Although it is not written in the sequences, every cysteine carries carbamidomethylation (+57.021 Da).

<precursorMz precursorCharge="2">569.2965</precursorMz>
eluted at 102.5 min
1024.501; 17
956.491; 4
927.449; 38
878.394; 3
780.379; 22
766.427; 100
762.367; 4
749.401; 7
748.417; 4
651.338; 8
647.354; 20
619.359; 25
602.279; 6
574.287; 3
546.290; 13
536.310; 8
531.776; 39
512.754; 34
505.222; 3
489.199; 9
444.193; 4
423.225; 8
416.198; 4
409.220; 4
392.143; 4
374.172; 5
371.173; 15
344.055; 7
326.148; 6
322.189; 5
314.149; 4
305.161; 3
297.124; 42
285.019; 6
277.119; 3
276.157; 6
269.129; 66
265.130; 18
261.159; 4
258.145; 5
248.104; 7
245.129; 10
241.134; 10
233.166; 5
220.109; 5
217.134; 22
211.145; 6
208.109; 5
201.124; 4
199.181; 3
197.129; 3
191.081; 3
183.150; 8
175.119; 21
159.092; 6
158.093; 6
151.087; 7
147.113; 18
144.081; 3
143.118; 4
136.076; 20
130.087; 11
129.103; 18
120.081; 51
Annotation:
120.081 → imm. F
129.103 → y1-18
130.087 → y1-17
147.113 → y1
183.150 → a2
211.145 → b2
258.145 → y2-18
276.157 → y2
374.172 → internal PFE
392.143 → internal FED
423.225 → y3
489.199 → internal PFED
512.754 → y8(2+)
536.310 → y4
574.287 → a5
602.279 → b5
651.338 → y5
762.367 → y6-18
780.379 → y6
927.449 → y7
1024.501 → y8
Candidates:
  IPFEDLFEK (99%)
Calculated mass: 1136.5754 Da
Precursor error: +2.7 ppm
Bonds covered: 8 of 8
Residues the ladder does not order: none

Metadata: The specimen is from Bombyx mori. The sample: material: whole animal; time: pupa, day 3 post-pupation; stage: pupa. Enzymatic digestion was performed using trypsin. Fragmentation: HCD; instrument: Orbitrap Exploris 480.